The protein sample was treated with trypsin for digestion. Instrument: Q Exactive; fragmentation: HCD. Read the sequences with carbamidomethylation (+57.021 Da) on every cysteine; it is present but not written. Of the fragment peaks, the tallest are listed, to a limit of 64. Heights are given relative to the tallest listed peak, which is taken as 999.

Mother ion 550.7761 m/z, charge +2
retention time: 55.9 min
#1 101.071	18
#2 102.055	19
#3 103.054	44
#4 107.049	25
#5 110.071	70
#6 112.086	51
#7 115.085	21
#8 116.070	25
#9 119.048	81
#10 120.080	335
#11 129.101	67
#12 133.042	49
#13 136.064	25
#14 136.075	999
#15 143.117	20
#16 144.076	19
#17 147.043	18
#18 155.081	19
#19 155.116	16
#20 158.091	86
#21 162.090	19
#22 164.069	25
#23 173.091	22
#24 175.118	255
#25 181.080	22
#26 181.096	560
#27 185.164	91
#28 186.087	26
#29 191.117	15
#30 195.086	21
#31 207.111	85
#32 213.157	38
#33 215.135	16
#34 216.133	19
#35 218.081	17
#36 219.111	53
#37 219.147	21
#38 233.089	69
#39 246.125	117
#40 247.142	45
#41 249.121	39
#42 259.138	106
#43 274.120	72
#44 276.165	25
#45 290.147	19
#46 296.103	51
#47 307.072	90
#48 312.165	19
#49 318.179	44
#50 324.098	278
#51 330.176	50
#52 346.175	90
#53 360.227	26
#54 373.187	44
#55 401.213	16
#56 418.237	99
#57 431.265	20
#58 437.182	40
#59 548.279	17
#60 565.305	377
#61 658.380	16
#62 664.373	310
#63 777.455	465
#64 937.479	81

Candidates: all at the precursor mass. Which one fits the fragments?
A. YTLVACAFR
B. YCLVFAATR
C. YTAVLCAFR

B.

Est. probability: 0.99
Ions assigned: y(1) (175.118) | y(2) (276.165) | y(4) (418.237) | y(5) (565.305) | y(6) (664.373) | y(7) (777.455) | y(8) (937.479) | b(2) (324.098) | b(3) (437.182) | y(1)-NH3 (158.091) | y(2)-NH3 (259.138) | y(3)-NH3 (330.176) | y(4)-NH3 (401.213) | y(5)-NH3 (548.279) | a(2) (296.103) | AT-H2O internal (155.081) | AT internal (173.091) | LV-CO internal (185.164) | FA-CO internal (191.117) | LV internal (213.157) | FA internal (219.111) | VF-CO internal (219.147) | CL-CO internal (246.125) | VF internal (247.142) | CL internal (274.120) | FAA internal (290.147) | VFA internal (318.179) | LVF internal (360.227) | CLV internal (373.187) | LVFA internal (431.265) | imm(R-NH3) (112.086) | imm(F) (120.080) | imm(C(cam)) (133.042) | imm(Y) (136.075)